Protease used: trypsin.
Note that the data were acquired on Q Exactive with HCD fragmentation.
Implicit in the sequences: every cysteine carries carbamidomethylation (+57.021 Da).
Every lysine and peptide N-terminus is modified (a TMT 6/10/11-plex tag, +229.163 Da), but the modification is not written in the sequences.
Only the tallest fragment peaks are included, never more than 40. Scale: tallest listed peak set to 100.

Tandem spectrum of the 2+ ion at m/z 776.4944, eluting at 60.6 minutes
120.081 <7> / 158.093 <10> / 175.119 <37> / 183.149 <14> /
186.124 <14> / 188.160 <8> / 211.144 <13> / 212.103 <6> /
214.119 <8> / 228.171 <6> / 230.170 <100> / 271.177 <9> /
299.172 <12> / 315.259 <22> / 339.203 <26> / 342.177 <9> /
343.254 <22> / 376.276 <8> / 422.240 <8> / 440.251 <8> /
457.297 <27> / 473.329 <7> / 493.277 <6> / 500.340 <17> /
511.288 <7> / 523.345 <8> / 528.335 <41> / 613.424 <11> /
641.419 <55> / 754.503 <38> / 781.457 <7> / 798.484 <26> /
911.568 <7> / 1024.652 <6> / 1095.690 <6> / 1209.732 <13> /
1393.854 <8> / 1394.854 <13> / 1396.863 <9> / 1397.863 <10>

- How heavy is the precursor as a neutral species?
  1550.974 Da, i.e. (m/z − 1.00728) × 2.

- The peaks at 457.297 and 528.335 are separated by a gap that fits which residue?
  A difference of 71.038 is observed; it matches alanine (A), residue mass 71.037.

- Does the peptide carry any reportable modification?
  No, none to report.

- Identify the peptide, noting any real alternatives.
  1. LNALIPLQTALR: 0.99

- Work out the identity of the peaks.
  230.170  tag ion
641.419  b4
528.335  b3
754.503  b5
175.119  y1
457.297  b2
339.203  int PLQ
798.484  y7
343.254  b1
315.259  a1
500.340  a3
183.149  int IP-CO
211.144  int IP
1209.732  y11
299.172  int NAL
613.424  a4
158.093  y1-NH3
271.177  y2-NH3
440.251  int PLQT
781.457  y7-NH3
911.568  y8
511.288  int PLQTA
1095.690  y10
1024.652  y9